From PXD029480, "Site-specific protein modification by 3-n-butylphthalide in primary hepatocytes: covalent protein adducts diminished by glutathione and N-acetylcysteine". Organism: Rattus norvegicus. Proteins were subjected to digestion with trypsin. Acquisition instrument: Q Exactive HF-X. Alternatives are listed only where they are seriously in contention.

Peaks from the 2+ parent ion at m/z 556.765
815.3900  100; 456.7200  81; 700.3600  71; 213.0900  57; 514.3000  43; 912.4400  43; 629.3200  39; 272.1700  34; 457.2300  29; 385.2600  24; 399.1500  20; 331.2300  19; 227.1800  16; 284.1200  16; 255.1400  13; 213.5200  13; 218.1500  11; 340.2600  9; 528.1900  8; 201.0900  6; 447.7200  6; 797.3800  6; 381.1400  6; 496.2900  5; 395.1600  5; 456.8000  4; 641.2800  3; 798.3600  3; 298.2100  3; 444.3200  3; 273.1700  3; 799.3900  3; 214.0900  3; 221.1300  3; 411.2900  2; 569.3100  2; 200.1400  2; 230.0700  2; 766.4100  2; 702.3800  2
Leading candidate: EAPDADELPR, 0.99
Elemental formula: C46H73N13O19; Calculated monoisotopic mass: 1111.5146 Da; Explained intensity: 69%; Cleavages seen: 7 of 9; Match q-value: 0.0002; Cleavage: one end was not made by the enzyme; Residues the ladder does not order: E1-A2, P9-R10
Assignments: 272.1700: y2+; 385.2600: y3+; 514.3000: y4+; 629.3200: y5+; 700.3600: y6+; 815.3900: y7+; 912.4400: y8+; 456.7200: y8++; 201.0900: b2+; 496.2900: y4-H2O+; 797.3800: y7-H2O+; 798.3600: y7-NH3+; 447.7200: y8-H2O++; 395.1600: b4-H2O+; 399.1500: int(PDAD); 528.1900: int(PDADE); 641.2800: int(PDADEL)